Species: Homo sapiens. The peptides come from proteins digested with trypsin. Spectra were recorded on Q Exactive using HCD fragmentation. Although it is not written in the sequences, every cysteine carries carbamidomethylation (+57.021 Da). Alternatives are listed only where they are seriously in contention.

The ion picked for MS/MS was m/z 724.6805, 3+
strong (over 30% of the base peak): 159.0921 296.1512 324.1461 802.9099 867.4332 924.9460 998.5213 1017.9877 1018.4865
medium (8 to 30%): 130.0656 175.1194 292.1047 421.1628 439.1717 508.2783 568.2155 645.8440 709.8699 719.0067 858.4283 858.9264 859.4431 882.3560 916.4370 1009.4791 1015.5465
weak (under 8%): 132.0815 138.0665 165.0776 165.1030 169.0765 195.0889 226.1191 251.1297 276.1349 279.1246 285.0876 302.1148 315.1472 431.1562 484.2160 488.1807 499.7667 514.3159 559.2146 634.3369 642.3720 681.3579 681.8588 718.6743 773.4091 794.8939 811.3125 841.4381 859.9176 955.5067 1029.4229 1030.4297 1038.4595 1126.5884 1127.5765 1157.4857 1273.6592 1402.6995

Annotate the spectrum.
- imm W, 159.0921
- y1, 175.1194
- int(QP), 226.1191
- int(FQ), 276.1349
- a2, 296.1512
- int(WN[+0.9840]), 302.1148
- int(WGA), 315.1472
- b2, 324.1461
- b3-18, 421.1628
- int(WN[+0.9840]E), 431.1562
- b3, 439.1717
- int(N[+0.9840]EWG), 488.1807
- y8-17(2+), 499.7667
- y8(2+), 508.2783
- y4-17, 514.3159
- b4, 568.2155
- y5-17, 642.3720
- y10(2+), 645.8440
- y11(2+), 681.3579
- y11(2+) isotope, 681.8588
- y12(2+), 709.8699
- precursor-18(3+), 718.6743
- precursor-17(3+), 719.0067
- y6-17, 773.4091
- y13(2+), 802.9099
- b6, 811.3125
- y14-18(2+), 858.4283
- y14-17(2+), 858.9264
- y14(2+), 867.4332
- b7, 882.3560
- y15-17(2+), 916.4370
- y15(2+), 924.9460
- y8-17, 998.5213
- y16-17(2+), 1009.4791
- y8, 1015.5465
- y16(2+), 1017.9877
- y16(2+) isotope, 1018.4865
- b8, 1029.4229
- b8 isotope, 1030.4297
- y9-17, 1126.5884
- b9, 1157.4857
- y10-17, 1273.6592

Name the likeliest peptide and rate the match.
HWN[+0.9840]EWGAFQPQMQSLRR
Confidence in the match: high, 99%

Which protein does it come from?
Beta-crystallin B1 (CRYBB1, P53674), residues 215 to 231.

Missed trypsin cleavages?
1, after R16.